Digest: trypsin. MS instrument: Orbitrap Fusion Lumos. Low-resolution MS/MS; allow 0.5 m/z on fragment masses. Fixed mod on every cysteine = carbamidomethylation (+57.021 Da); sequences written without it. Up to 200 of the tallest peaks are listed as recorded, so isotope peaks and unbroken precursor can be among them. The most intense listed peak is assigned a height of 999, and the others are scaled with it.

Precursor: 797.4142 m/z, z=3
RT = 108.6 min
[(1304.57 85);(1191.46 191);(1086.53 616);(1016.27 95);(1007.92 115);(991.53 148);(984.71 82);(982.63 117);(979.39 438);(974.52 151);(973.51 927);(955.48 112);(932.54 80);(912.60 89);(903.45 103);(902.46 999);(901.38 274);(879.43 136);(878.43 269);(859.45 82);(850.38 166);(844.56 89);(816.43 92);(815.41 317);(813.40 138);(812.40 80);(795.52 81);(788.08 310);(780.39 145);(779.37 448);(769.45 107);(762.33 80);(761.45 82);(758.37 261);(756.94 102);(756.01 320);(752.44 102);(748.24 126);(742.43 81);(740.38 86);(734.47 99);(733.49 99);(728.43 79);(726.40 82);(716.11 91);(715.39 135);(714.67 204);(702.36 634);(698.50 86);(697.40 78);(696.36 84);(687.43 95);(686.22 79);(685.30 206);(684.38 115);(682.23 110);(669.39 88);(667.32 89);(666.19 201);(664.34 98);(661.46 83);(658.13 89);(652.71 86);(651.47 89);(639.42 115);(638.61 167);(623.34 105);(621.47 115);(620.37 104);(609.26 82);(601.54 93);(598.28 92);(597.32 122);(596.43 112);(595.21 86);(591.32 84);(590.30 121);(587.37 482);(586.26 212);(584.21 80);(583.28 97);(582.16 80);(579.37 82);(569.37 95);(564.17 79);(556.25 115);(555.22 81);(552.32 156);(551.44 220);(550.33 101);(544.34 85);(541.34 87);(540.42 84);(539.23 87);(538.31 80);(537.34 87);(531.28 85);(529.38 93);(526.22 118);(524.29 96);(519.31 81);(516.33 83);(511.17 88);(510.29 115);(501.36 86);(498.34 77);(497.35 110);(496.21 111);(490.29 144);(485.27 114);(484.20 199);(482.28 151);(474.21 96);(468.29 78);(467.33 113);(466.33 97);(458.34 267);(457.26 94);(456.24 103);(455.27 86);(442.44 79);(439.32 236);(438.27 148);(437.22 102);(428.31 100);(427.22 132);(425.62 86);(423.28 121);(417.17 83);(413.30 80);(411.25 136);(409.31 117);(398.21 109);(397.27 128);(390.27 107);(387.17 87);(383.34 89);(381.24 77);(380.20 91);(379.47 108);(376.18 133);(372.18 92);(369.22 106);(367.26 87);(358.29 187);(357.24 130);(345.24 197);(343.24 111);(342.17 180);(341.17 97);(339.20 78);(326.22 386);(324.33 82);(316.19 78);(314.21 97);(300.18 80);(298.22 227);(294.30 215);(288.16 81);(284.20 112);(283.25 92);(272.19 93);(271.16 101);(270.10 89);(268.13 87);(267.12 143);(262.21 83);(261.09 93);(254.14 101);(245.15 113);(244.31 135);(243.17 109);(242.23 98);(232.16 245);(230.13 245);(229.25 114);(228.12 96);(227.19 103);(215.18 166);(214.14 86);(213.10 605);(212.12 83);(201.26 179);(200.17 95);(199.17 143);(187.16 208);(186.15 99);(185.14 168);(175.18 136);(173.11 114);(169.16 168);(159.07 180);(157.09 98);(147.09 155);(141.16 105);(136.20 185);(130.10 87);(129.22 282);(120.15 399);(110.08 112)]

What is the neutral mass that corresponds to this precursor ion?
2389.221 Da, found by subtracting 1.00728 from the m/z and multiplying the difference by 3.

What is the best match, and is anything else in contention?
MYKENIAEPDILASLDELIGR (99%)

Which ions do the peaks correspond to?
y1-H2O (157.09), y1 (175.18), y2 (232.16), a2 (267.12), y3 (345.24), b3 (423.28), y4 (458.34), y5-H2O (569.37), y5 (587.37), b10²⁺ (596.43), b5 (666.19), b5 M+1 (667.32), y6-H2O (684.38), y6 (702.36), b6 (779.37), b6 M+1 (780.39), b14²⁺ (788.08), y7 (815.41), y7 M+1 (816.43), b7 (850.38), y8 (902.46), y8 M+1 (903.45), y9 (973.51), y9 M+1 (974.52), b8 (979.39), y18²⁺ (984.71), y10 (1086.53), b10 (1191.46), b11 (1304.57)

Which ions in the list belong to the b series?
b3, b5, b6, b7, b8, b10, b11 and b14.

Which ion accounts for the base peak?
Peak m/z 902.46 -> y8: the last 8 residues (SLDELIGR), charge 1+.

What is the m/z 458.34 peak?
m/z 458.34 is labelled y4, which refers to the last 4 residues (LIGR), charge 1+.

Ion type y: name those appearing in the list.
y1, y2, y3, y4, y5, y6, y7, y8, y9, y10 and y18.